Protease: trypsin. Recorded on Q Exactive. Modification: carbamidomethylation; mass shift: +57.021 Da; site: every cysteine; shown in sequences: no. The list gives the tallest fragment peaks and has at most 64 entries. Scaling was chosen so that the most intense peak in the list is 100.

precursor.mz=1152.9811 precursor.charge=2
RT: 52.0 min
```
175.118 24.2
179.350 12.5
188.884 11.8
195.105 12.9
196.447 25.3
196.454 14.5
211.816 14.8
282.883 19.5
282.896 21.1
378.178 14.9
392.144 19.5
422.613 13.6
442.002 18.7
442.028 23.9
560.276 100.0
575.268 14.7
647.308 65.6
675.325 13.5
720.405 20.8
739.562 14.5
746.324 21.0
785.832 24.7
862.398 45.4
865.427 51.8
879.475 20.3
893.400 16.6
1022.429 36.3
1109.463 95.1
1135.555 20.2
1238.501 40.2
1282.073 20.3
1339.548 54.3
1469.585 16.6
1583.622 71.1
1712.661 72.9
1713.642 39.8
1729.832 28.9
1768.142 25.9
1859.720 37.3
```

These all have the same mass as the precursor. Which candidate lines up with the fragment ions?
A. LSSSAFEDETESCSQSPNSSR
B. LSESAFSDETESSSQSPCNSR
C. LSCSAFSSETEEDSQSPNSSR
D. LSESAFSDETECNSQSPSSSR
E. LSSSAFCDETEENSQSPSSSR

The answer is A, LSSSAFEDETESCSQSPNSSR.

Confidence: 0.99
Peak identities: y1 175.118; internal-FED 392.144; y5 560.276; y6 647.308; y8 862.398; y9 1022.429; y10 1109.463; y11 1238.501; y12 1339.548; y14 1583.622; y15 1712.661; y16 1859.720